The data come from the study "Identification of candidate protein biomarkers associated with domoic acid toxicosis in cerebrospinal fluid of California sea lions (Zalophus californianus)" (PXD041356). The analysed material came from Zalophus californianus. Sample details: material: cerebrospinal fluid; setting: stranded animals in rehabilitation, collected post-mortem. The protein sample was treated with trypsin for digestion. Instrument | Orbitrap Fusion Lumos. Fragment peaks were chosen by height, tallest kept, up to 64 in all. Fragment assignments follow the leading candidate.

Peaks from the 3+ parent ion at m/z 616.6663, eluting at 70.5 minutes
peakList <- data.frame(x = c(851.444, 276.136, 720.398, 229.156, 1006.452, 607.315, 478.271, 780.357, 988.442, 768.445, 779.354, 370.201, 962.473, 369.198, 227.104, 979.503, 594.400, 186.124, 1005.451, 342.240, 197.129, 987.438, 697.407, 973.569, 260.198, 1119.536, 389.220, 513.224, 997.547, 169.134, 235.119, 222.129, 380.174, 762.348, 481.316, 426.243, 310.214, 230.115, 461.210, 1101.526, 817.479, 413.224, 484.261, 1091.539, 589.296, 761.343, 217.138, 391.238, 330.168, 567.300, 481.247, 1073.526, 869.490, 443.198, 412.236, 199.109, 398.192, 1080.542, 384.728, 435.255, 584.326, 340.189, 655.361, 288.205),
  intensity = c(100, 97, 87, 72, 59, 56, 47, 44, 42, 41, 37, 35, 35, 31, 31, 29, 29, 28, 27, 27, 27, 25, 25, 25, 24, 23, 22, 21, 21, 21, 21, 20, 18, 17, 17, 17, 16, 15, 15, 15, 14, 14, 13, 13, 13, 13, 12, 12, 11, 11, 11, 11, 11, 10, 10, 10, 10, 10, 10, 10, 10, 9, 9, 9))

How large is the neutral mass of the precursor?
Multiplying (m/z − 1.00728) by 3 gives a neutral mass of 1846.977 Da.

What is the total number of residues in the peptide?
A total of 17 residues.

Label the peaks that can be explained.
y2 +IK 260.20
y3 +M 391.24
y4 +S 478.27
y5 +E 607.32
y6 +L 720.40
y7 +M 851.44
y8 +Q 979.50
y9 +T 1080.54
b5 481.32
b6 +I 594.40
b7 +C 697.41
b8 +A 768.45
b8^2 384.73
b9 +T 869.49
b9^2 435.26
b10 +Q 997.55
y5-H2O 589.30
y8-NH3 962.47
y8-H2O^2 481.25
b9-H2O^2 426.24
int. PVI 310.21
int. LES 330.17
int. PVIC 413.22
int. MLES 461.21
int. PVICA 484.26

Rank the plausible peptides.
{"VGKPVICATQMLESMIK": "firm, 99%"}